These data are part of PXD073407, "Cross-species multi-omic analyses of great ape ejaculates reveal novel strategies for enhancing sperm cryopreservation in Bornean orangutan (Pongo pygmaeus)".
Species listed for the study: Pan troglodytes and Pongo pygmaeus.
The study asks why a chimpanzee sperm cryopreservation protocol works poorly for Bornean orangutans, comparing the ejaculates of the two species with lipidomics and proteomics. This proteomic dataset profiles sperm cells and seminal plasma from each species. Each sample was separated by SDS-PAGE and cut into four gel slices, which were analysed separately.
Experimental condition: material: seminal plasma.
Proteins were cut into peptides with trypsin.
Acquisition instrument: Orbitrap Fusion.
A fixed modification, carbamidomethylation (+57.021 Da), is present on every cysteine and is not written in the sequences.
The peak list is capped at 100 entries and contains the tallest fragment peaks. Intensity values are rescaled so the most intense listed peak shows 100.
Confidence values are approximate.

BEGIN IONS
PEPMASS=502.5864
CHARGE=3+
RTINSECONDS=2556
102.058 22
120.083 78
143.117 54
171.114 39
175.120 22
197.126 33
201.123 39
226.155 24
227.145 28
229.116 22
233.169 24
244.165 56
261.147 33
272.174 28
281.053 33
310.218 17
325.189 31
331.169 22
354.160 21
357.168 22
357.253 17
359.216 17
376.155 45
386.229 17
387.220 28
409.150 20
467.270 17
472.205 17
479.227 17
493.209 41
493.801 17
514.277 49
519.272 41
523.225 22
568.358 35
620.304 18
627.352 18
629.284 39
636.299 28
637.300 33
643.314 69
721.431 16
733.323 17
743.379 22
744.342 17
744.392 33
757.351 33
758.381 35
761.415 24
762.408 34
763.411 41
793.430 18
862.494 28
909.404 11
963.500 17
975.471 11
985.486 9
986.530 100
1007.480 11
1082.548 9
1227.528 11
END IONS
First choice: IFLM(+15.99)DLNEQNPR
Posterior probability: 98%
Modifications: oxidation on M4
Chemical formula: C65H104N18O21S
Monoisotopic mass: 1504.7344 Da
Explained intensity: 19%
Backbone bonds with an ion: 7 of 11
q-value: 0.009
Residues whose order the peaks leave open: I1-M4, Q9-N10
Marked peaks: immonium F at 120.083; y_1 at 175.120; a_2 at 233.169; y_2 at 272.174; y_4 at 514.277; b_5 at 636.299; y_5 at 643.314; y_6 at 757.351; y_8 at 985.486